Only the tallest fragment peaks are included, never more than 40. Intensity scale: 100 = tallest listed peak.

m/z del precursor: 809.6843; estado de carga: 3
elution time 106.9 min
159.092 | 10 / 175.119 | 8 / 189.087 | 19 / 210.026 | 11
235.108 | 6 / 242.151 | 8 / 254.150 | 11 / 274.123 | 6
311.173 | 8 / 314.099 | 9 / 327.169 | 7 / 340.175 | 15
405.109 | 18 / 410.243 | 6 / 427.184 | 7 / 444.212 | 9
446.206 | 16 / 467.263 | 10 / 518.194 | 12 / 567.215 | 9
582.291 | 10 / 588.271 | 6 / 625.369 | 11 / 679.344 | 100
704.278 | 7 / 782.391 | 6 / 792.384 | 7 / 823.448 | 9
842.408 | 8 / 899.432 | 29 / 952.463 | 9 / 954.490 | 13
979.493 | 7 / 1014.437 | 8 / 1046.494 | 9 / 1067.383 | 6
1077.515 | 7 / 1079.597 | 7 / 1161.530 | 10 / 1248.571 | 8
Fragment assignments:
582.291 → y5
679.344 → y6
340.175 → y6^2
842.408 → y7
899.432 → y8
1046.494 → y9
405.109 → b3
518.194 → b4
704.278 → b5
1067.383 → b8
274.123 → C[Carbamidomethyl]L internal
446.206 → PGYQ internal
159.092 → imm(W)
Proposed sequence: N[Deamidated]EC[Carbamidomethyl]LWTDM[Oxidation]LSNFGYPGYQSK, probability 0.85; alternatively something unlisted, probability 0.15
Elemental formula: C107H151N25O36S2
Monoisotopic mass: 2426.0195 Da
Mass error: +4.8 ppm
Intensity explained: 51%
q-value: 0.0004
Protein match: Metalloproteinase inhibitor 3 (TIMP3, P35625)
Residues: 161-180
Residues whose order the peaks leave open: N1-C3, T6-M8, L9-N11, G16-K20

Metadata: The sample under study is from Homo sapiens. The sample: material: decellularized lung tissue. Digest: trypsin. Acquisition: HCD on Orbitrap Fusion Lumos.